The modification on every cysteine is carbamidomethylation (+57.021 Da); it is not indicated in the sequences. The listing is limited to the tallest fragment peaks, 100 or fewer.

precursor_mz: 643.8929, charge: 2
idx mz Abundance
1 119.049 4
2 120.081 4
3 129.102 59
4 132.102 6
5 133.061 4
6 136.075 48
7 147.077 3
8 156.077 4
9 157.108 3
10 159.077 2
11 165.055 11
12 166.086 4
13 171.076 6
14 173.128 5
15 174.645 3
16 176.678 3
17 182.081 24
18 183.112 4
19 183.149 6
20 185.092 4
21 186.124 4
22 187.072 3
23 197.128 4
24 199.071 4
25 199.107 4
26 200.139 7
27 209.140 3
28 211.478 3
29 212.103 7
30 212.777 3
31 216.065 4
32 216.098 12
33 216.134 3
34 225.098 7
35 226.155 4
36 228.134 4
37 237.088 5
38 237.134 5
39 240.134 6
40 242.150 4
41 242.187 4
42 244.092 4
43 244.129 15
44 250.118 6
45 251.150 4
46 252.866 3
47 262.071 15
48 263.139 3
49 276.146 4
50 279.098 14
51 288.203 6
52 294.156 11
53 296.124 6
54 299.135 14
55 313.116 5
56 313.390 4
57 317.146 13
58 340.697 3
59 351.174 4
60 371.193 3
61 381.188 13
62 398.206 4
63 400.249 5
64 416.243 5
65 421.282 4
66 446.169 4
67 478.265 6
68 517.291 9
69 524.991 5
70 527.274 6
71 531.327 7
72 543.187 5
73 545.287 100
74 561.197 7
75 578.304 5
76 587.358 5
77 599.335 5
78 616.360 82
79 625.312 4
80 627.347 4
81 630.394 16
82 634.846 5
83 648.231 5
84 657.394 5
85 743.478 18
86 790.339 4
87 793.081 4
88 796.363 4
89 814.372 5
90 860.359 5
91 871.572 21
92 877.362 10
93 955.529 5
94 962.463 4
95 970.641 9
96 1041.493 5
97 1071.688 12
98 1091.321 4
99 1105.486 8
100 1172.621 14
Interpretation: SQTVKIVKDRL (0.99)
PTMs: none | Mass error: -0.4 ppm | Bond coverage: 8 of 10 | Source protein: Probable aconitate hydratase, mitochondrial (aco-2, P34455) | Organism: Caenorhabditis elegans
Labelled peaks: 132.102 (y1), 199.071 (b2-NH3), 216.098 (b2), 288.203 (y2), 299.135 (b3-H2O), 317.146 (b3), 398.206 (b4-H2O), 531.327 (y4), 630.394 (y5), 657.394 (b6), 743.478 (y6), 871.572 (y7), 970.641 (y8), 1071.688 (y9)

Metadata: Organism: Caenorhabditis elegans. Sample details: strain: syp-4::ha(ie29); gfp::cosa-1(meIs8); genotype: HA-tagged SYP-4, GFP-tagged COSA-1; material: meiotic nuclei from germline; time: young adult (48 hours after L1); medium: peptone-enriched nematode growth medium with E. coli OP50; treatment: bait: anti-HA antibody (SYP-4::HA); extract: anti-HA immunoprecipitation, in-gel digestion. Peptides were produced with chymotrypsin as the protease.